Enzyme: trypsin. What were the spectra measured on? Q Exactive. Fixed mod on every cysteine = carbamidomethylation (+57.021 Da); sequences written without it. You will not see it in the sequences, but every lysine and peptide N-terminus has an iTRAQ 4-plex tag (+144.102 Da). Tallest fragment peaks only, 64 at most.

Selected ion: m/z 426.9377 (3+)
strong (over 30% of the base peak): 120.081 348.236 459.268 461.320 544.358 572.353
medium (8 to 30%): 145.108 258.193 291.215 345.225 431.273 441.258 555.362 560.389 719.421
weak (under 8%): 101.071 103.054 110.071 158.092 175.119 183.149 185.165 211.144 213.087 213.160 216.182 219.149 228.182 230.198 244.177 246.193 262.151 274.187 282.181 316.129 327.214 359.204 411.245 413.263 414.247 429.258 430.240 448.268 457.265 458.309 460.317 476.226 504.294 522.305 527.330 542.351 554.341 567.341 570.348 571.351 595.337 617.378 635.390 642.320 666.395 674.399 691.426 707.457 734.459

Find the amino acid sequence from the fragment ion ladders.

The precursor is at m/z 426.9377, its charge is 3+, and its neutral mass is 1277.791 Da.

y series, C-terminal end first, starting from the mass of water plus a proton (19.018):
y1 291.215: +272.197 = K(+144.10)
y2 348.236: +57.021 = G
y3 461.320: +113.084 = L/I
y4 560.389: +99.069 = V
y5 707.457: +147.068 = F
Subtract the last y ion from the whole peptide (MH+): 571.34 = a gap (residues unknown)

The b ladder begins at 1.007 (a proton) and is read from the N-terminus:
b1 258.193: +257.186 = L/I with the terminal +144.10
b2 345.225: +87.032 = S
b3 459.268: +114.043 = N
b4 572.353: +113.085 = L/I
b5 719.421: +147.068 = F

LSNIFVIGK is the matched peptide, and its calculated mass is 1277.795 Da. Telling L from I takes more than these masses.

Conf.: 0.99
Peak assignments: 120.081 [immonium F], 145.108 [tag ion], 185.165 [internal VI-CO], 213.160 [internal VI], 230.198 [a1], 258.193 [b1], 274.187 [y1-NH3], 291.215 [y1], 327.214 [b2-H2O], 345.225 [b2], 348.236 [y2], 431.273 [a3], 441.258 [b3-H2O], 459.268 [b3], 461.320 [y3], 544.358 [a4], 554.341 [b4-H2O], 560.389 [y4], 572.353 [b4], 691.426 [a5], 707.457 [y5], 719.421 [b5]